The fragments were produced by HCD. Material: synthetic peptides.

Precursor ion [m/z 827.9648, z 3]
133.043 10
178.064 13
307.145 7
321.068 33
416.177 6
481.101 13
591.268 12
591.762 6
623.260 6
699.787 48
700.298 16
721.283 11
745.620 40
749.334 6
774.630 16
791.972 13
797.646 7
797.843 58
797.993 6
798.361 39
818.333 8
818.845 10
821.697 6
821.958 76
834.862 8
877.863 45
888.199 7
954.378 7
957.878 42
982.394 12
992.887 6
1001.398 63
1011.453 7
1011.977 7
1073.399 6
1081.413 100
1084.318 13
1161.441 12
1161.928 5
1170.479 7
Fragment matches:
mz,ion
307.145,y2 +C[+57.0215]K
623.260,y5 +GC[+57.0215]V
982.394,y8 +C[+57.0215]AQ
591.268,y10²⁺ +AK
699.787,y12²⁺ +GC[+57.0215]
749.334,y13²⁺ +V
797.843,y14²⁺ +P
877.863,y15²⁺ +C[+57.0215]
957.878,y16²⁺ +C[+57.0215]
1001.398,y17²⁺ +S
1081.413,y18²⁺ +C[+57.0215]
721.283,y18³⁺
1161.441,y19²⁺ +C[+57.0215]
321.068,b2 +C[+57.0215]C[+57.0215]
481.101,b3 +C[+57.0215]
888.199,b6 +SC[+57.0215]C[+57.0215]
1084.318,b8 +PV
992.887,y17-NH3²⁺
133.043,a1
821.958,prec-H2O³⁺
Proposed sequence: C[+57.0215]C[+57.0215]C[+57.0215]SC[+57.0215]C[+57.0215]PVGC[+57.0215]AKC[+57.0215]AQGC[+57.0215]VC[+57.0215]K (0.99)
Modifications: carbamidomethylation on C1, carbamidomethylation on C2, carbamidomethylation on C3, carbamidomethylation on C5, carbamidomethylation on C6, carbamidomethylation on C10, carbamidomethylation on C13, carbamidomethylation on C17 and carbamidomethylation on C19; Formula: C90H152N32O32S9; Mass error: -0.4 ppm; Explained intensity: 71%; Neutral mass: 2480.873 Da; Order taken from the database: G9-C10, A11-K12, C13-Q15, G16-V18, C19-K20